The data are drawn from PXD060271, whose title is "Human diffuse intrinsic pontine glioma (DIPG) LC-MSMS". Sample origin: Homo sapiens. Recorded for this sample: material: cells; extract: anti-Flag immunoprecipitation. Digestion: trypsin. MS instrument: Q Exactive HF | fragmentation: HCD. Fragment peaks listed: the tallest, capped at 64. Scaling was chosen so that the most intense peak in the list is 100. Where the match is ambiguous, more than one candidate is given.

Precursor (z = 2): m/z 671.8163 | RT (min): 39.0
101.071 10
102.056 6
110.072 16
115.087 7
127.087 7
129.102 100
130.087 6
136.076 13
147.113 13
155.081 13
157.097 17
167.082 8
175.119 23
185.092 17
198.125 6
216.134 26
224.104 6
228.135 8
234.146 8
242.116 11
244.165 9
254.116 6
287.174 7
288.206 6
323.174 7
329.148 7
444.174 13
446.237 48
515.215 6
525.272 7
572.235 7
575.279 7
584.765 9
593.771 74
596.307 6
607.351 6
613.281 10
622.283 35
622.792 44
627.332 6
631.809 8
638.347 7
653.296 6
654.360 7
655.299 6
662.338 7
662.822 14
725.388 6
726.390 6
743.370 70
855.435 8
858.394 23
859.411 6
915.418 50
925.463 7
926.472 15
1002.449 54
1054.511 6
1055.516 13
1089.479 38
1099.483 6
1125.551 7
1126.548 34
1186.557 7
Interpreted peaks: 175.12 [y1 +R]; 446.24 [y4 +PSS]; 575.28 [y5 +E]; 743.37 [y7 +AP]; 858.39 [y8 +D]; 915.42 [y9 +G]; 1002.45 [y10 +S]; 1089.48 [y11 +S]; 593.77 [y12++ +P]; 622.28 [y13++ +G]; 157.10 [b2 +VG]; 655.30 [y6-NH3]; 584.77 [y12-H2O++]; 613.28 [y13-H2O++]; 323.17 [b4-H2O]; 653.30 [b8-H2O]; 129.10 [a2]; 127.09 [int. GP-CO]; 155.08 [int. GP]; 167.08 [int. PS-H2O]; 185.09 [int. PS]; 224.10 [int. GPS-H2O]; 242.12 [int. GPS]; 329.15 [int. GPSS]; 444.17 [int. PSSGD]; 102.06 [imm(E)]
Best hit: VGPSSGDAPEPSSR
Probability: 99%
Chemical formula: C54H87N17O23
Calculated monoisotopic mass: 1341.6161 Da
Error: +1.5 ppm
Backbone bonds with an ion: 10 of 13
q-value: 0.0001
Protein: Leucine zipper protein 1 (LUZP1, Q86V48)
Residues: 978-991
Organism: Homo sapiens